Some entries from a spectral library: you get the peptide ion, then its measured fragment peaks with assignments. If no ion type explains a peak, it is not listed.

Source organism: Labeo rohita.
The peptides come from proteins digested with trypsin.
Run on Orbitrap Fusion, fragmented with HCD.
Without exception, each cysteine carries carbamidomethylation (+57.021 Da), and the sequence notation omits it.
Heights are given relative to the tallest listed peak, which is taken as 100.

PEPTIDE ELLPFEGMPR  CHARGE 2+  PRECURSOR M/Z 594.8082
120.079 (5.52) <immonium F>
175.117 (3.76) <y1>
215.137 (38.62) <a2>
217.131 (9.91) <internal PF-CO>
225.121 (9.45) <b2-H2O>
243.131 (44.63) <b2>
245.126 (8.26) <internal PF>
255.143 (4.68) <y2-NH3>
272.169 (5.47) <y2>
374.169 (3.41) <internal PFE>
417.198 (41.09) <y7++>
460.230 (17.54) <y4>
473.739 (4.03) <y8++>
589.270 (21.46) <y5>
736.337 (20.15) <y6>
833.389 (100.00) <y7>
946.470 (9.97) <y8>
ID confidence: 99%

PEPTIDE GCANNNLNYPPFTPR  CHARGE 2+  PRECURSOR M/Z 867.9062
175.117 (7.20) <y1>
199.106 (3.09) <internal TP>
218.058 (6.03) <b2>
255.143 (3.47) <y2-NH3>
272.170 (20.18) <y2>
373.216 (12.70) <y3>
614.195 (6.68) <b6-NH3>
617.336 (17.30) <y5>
697.364 (3.81) <y6-NH3>
714.389 (100.00) <y6>
727.277 (6.66) <b7-NH3>
744.301 (3.09) <b7>
841.321 (3.26) <b8-NH3>
877.449 (22.90) <y7>
974.458 (4.01) <y8-NH3>
991.490 (32.06) <y8>
1004.384 (5.73) <b9-NH3>
1021.409 (5.84) <b9>
1104.566 (14.79) <y9>
1218.617 (10.00) <y10>
1332.653 (9.02) <y11>
1446.688 (5.67) <y12>
ID confidence: 99%

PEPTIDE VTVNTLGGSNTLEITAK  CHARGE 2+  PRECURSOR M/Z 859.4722
129.101 (22.02) <y1-H2O>
147.111 (5.22) <y1>
173.126 (12.37) <a2>
183.111 (14.01) <b2-H2O>
201.121 (13.96) <b2>
214.117 (8.17) <internal VN>
215.137 (6.73) <internal TL>
216.096 (8.20) <internal NT>
282.180 (12.23) <b3-H2O>
297.155 (10.18) <internal TVN-H2O>
315.164 (14.20) <internal TVN>
319.196 (19.40) <y3>
414.231 (9.45) <b4>
515.276 (8.50) <b5>
889.504 (8.30) <y8>
976.531 (9.75) <y9>
1033.533 (19.43) <y10>
1090.561 (100.00) <y11>
1203.641 (21.42) <y12>
1304.704 (14.06) <y13>
1401.721 (11.00) <y14-NH3>
1418.747 (15.69) <y14>
ID confidence: 99%